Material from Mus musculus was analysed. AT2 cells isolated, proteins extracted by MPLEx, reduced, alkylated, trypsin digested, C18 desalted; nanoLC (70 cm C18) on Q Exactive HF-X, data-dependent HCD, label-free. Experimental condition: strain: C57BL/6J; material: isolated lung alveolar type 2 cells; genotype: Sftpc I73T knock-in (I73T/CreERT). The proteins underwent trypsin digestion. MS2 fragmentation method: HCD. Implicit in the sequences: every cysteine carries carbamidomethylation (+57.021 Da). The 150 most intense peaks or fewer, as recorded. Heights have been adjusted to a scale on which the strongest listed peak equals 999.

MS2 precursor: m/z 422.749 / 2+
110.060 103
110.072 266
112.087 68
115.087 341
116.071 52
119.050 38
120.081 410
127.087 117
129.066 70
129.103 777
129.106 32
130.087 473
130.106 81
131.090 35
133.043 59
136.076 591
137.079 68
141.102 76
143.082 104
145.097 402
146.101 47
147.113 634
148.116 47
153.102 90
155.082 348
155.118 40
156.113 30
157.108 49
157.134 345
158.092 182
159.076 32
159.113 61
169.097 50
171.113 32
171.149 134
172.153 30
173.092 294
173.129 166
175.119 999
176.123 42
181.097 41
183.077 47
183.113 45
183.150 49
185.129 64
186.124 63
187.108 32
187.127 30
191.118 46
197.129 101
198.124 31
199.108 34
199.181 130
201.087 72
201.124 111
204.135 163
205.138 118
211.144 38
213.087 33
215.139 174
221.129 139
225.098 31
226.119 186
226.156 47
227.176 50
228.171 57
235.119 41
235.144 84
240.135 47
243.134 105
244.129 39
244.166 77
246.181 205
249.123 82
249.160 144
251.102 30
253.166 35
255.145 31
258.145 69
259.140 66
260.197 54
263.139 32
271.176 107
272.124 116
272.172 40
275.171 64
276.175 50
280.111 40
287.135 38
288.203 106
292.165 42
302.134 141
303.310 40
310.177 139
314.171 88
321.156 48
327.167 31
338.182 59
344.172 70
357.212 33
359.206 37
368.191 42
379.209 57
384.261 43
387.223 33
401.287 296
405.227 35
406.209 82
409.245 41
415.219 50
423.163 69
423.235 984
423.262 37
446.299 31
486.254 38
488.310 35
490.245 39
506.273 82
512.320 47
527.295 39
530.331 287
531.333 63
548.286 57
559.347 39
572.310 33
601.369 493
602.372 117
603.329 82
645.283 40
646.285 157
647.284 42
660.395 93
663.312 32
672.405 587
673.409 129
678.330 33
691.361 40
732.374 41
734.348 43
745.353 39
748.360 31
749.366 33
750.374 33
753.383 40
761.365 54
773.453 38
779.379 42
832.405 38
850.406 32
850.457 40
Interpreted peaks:
y1: 175.119
y2: 288.203
y3: 401.287
y4: 530.331
y5: 601.369
y6: 672.405
y7: 773.453
b2: 173.092
b3: 244.129
y1-18: 157.108
y1-17: 158.092
y2-17: 271.176
y3-17: 384.261
y4-18: 512.320
b2-18: 155.082
b3-18: 226.119
a2: 145.097
int AAE: 272.124
int AEL: 314.171
immonium R-17: 112.087
a2 M+1: 146.101
y1 M+1: 176.123
y4 M+1: 531.333
y5 M+1: 602.372
y6 M+1: 673.409
Putative peptide: ATAAELLR
P(correct): 99%
Mods: none
Molecular formula: C36H65N11O12
Explained intensity: 30%
Bonds covered: 7 of 7
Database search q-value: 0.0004
Organism: Mus musculus
Measured neutral mass: 843.483 Da
Order not fixed by the main ion series: none
Another precursor seems to contribute: ALTAEIVK, 2+, precursor 422.76. Ions: y1 147.113, b2 185.129, y2 246.181, b4 357.212, b5 486.254, y4 488.310, y5 559.347, y6 660.395